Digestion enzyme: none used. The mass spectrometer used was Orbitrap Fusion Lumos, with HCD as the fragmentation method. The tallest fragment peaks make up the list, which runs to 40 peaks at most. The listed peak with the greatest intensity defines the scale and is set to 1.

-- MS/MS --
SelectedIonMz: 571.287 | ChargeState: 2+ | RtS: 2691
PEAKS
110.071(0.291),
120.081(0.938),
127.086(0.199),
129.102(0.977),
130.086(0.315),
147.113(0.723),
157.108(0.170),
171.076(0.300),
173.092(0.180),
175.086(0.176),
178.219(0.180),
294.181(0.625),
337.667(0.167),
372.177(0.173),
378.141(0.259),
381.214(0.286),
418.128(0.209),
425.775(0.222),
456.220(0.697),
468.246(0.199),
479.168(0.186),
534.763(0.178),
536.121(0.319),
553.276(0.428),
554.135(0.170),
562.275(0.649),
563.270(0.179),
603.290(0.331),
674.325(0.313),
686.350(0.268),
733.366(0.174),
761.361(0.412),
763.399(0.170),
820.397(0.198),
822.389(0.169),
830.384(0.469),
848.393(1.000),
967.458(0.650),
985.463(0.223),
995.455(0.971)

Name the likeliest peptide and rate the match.
RSPDFASSFK
Confidence in the match: very strong, 99%

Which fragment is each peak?
120.081 imm F, 129.102 y_1-18, 130.086 y_1-17, 147.113 y_1, 294.181 y_2, 337.667 b_6(2+), 372.177 b_7-18(2+), 381.214 y_3, 456.220 b_4, 468.246 y_4, 562.275 p-18(2+), 603.290 b_5, 674.325 b_6, 686.350 y_6, 733.366 a_7, 761.361 b_7, 820.397 a_8, 830.384 b_8-18, 848.393 b_8, 967.458 y_9-18, 985.463 y_9, 995.455 b_9

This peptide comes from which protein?
Calcium and integrin-binding protein 1 (CIB1, Q99828), residues 179 to 188.

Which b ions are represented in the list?
b4, b5, b6, b7, b8 and b9.

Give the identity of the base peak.
m/z 848.393: b_8, the first 8 residues (RSPDFASS), charge 1+.

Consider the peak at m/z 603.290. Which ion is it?
The ion b_5 gives the peak at m/z 603.290; it corresponds to the first 5 residues (RSPDF), charge 1+.